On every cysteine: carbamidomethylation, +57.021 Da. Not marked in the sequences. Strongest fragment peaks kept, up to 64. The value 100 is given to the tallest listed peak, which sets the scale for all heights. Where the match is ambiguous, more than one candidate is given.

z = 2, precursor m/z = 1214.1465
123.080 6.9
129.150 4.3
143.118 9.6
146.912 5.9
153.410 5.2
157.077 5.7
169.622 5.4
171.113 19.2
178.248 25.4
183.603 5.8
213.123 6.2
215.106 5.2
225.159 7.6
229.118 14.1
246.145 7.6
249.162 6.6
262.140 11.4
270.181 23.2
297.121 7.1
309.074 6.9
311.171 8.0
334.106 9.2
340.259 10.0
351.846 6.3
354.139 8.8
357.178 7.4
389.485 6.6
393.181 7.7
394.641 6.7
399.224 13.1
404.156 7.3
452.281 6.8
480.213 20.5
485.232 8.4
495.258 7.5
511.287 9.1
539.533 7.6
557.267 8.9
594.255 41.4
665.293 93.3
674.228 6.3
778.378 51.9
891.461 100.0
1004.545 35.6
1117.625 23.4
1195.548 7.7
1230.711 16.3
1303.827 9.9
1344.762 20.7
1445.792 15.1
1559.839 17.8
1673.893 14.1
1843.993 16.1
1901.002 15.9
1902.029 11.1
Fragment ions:
* 143.118 = a2+
* 171.113 = b2+
* 229.118 = internal-VE
* 262.140 = y2+
* 270.181 = b3+
* 334.106 = internal-SMD
* 340.259 = internal-LLI
* 357.178 = internal-VEQ
* 393.181 = y3+
* 399.224 = b4+
* 480.213 = y4+
* 594.255 = y5+
* 665.293 = y6+
* 778.378 = y7+
* 891.461 = y8+
* 1004.545 = y9+
* 1117.625 = y10+
* 1230.711 = y11+
* 1344.762 = y12+
* 1445.792 = y13+
* 1559.839 = y14+
* 1673.893 = y15+
* 1843.993 = y17+
* 1901.002 = y18+
Proposed peptide: GIVEQGGLNNTNLLILIANSMDK (99%)
Mods: none; Molecular formula: C104H179N29O35S; Matched intensity: 72%; Precursor neutral mass: 2426.278 Da; Order not fixed by the main ion series: G1-I2, G7-L8, D22-K23

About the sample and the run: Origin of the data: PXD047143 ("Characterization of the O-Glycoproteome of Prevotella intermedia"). The sample is from Prevotella intermedia ATCC 25611 = DSM 20706. Protein digestion was performed with trypsin. Instrument = Orbitrap Fusion Lumos.